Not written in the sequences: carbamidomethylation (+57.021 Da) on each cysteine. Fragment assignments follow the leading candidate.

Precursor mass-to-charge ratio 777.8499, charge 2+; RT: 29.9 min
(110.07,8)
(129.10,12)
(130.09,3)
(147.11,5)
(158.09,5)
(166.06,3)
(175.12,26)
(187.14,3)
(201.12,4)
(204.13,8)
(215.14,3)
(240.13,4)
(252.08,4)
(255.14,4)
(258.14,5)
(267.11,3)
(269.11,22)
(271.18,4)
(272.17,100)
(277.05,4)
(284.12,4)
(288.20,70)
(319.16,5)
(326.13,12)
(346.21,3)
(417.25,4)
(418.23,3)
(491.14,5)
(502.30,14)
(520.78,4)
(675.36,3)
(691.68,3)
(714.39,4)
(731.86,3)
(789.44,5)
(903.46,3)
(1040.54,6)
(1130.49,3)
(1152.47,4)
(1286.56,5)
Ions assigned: y(1)-NH3 = 158.09; y(1) = 175.12; y(2)-NH3 = 255.14; b(2) = 269.11; y(2) = 272.17; b(3) = 326.13
Likeliest peptide: MHGVNENTGEVDPR (90%)
Modified residues: none
Mass error: -2.6 ppm
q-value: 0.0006

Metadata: Species: Schistosoma mansoni. Digested with trypsin.